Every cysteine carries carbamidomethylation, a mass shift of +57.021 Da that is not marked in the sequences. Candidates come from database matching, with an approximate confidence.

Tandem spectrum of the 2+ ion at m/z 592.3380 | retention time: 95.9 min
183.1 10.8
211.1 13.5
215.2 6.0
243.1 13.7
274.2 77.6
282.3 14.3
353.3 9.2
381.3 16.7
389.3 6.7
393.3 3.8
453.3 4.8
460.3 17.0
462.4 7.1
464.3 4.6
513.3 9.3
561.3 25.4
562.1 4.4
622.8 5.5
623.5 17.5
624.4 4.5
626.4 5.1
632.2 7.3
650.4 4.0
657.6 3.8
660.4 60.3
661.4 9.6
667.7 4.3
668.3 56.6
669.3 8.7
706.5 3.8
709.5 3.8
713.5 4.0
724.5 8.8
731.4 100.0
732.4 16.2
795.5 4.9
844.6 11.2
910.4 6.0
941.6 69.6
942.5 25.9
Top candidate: LEPLAVTADVR (0.99)
Molecular formula: C52H90N14O17 | Calculated mass: 1182.6608 Da | Error: +0.5 ppm | Bond coverage: 8 of 10 | From protein: histidine kinase (B9G79_02905, A0A1Z3N542) | Protein positions: 252-262 | Measured neutral mass: 1182.661 Da
Peak labels: a2 215.2; b2 243.1; y2 274.2; y3 389.3; b4 453.3; y4 460.3; y9-H2O++ 462.4; y5 561.3; y5 isotope 562.1; b6 623.5; b6 isotope 624.4; y6 660.4; y6 isotope 661.4; b7-H2O 706.5; y7-H2O 713.5; b7 724.5; y7 731.4; y7 isotope 732.4; b8 795.5; y8 844.6; b9 910.4; y9 941.6; y9 isotope 942.5

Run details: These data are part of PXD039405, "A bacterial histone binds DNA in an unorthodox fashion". Recorded for this sample: organism: Bdellovibrio bacteriovorus; material: cells; extract: sucrose gradient top fraction (soluble cytosolic proteins); method: LTQ Orbitrap Velos, CID, 120 min stepped gradient. The sample was digested using trypsin. MS/MS fragmentation: CID. Fragment tolerance: 0.5 m/z.